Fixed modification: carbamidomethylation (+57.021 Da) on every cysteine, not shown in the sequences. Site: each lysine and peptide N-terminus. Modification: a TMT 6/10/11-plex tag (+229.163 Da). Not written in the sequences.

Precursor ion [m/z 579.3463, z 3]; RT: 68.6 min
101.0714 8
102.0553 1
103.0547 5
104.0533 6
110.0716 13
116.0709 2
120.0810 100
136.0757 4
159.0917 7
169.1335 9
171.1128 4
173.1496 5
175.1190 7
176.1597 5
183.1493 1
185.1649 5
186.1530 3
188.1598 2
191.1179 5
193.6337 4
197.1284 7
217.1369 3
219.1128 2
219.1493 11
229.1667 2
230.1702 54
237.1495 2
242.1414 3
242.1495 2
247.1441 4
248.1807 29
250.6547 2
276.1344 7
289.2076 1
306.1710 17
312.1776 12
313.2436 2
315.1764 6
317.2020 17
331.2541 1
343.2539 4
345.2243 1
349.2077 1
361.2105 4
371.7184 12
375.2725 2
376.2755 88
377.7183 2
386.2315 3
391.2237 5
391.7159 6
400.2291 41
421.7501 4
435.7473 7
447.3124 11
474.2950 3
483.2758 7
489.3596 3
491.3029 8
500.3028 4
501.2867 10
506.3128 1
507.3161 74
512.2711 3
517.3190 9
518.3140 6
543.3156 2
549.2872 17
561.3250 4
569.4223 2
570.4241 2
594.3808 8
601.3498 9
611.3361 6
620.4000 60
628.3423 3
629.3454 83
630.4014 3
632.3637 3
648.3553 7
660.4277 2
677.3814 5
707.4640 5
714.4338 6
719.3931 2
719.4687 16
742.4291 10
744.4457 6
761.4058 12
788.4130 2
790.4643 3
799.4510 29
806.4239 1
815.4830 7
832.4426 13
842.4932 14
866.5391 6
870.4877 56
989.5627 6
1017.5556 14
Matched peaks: 101.0714 = imm Q; 104.0533 = imm M; 120.0810 = imm F; 171.1128 = int. IG; 191.1179 = int. AF-CO; 219.1128 = int. AF; 219.1493 = int. FV-CO; 230.1702 = cleaved tag; 242.1495 = int. QI; 247.1441 = int. FV; 276.1344 = int. GAF; 289.2076 = a1; 317.2020 = b1; 376.2755 = y1; 483.2758 = b3-H2O; 501.2867 = b3; 507.3161 = y2; 601.3498 = a4; 611.3361 = b4-H2O; 620.4000 = y3; 629.3454 = b4; 714.4338 = a5; 719.4687 = y4; 742.4291 = b5; 799.4510 = b6; 842.4932 = a7; 866.5391 = y5; 870.4877 = b7; 989.5627 = a8; 1017.5556 = b8
Proposed sequence: SPSQIGAFVLMK (prob. 0.99)
PTMs: only the fixed ones
Elemental formula: C74[13C]8H136N16[15N]2O20S
Calculated mass: 1735.0108 Da
Precursor error: +3.6 ppm
Share of listed intensity explained: 64%
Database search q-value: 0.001
Protein: Stress-70 protein, mitochondrial (Hspa9, P38647)
Position in protein: 162-173
Neutral mass: 1735.017 Da
Specificity: one end was not made by the enzyme
Order not fixed by the main ion series: P2-S3

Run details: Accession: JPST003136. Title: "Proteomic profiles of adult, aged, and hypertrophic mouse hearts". The origin of the sample is Mus musculus. Recorded for this sample: strain: C57BL/6J; material: heart left ventricle. The proteins were cleaved with trypsin. Note that the data were acquired on Q Exactive with HCD fragmentation.